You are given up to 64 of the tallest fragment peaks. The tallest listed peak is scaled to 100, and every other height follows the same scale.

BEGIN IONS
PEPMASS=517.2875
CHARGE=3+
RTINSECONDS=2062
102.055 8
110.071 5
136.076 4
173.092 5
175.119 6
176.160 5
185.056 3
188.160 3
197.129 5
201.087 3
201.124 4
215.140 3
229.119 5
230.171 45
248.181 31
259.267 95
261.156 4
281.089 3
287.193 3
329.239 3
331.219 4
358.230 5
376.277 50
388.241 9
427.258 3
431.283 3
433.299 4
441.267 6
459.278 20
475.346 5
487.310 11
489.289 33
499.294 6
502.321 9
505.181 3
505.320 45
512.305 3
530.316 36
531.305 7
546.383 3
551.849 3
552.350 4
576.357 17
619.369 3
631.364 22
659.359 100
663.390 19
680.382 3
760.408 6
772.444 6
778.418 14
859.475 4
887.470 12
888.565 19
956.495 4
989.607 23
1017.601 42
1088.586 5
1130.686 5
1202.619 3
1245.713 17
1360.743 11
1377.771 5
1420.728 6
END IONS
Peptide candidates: {"[+229.1629]-GATAEIDSAEK[+229.1629]": 0.99}
PTMs: a TMT 6/10/11-plex tag on the N-terminus and a TMT 6/10/11-plex tag on K11; Chemical formula: C60[13C]8H114N14[15N]2O24; Precursor error: +0.4 ppm; Intensity explained: 54%; Bond coverage: 10 of 10; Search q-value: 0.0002; Protein match: Uncharacterized protein YdhK (ydhK, O05503); Residues: 164-174; Organism: Bacillus subtilis
Assigned peaks: {"b5": 659.359, "y1": 376.277, "whole tag": 230.171, "y2": 505.320, "b4": 530.316, "a5": 631.364, "b3": 459.278, "y4": 663.390, "y3": 576.357, "y5": 778.418, "b7": 887.470, "y2-H2O": 487.310, "a4": 502.321, "E immonium": 102.055, "b3-H2O": 441.267, "y5-H2O": 760.408, "b6": 772.444, "b2": 358.230, "int ID": 229.119, "int AT": 173.092, "b8-H2O": 956.495, "a7": 859.475, "int ID-CO": 201.124, "b4-H2O": 512.305, "b1": 287.193, "a3": 431.283, "int AE": 201.087}

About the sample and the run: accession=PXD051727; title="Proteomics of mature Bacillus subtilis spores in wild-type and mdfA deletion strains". The sample was prepared from Bacillus subtilis PY79. Conditions of this sample: strain: PY79; material: mature spores; extract: high pH reversed-phase peptide fraction; fraction: 1. Proteins were digested with trypsin. The instrument was Orbitrap Fusion.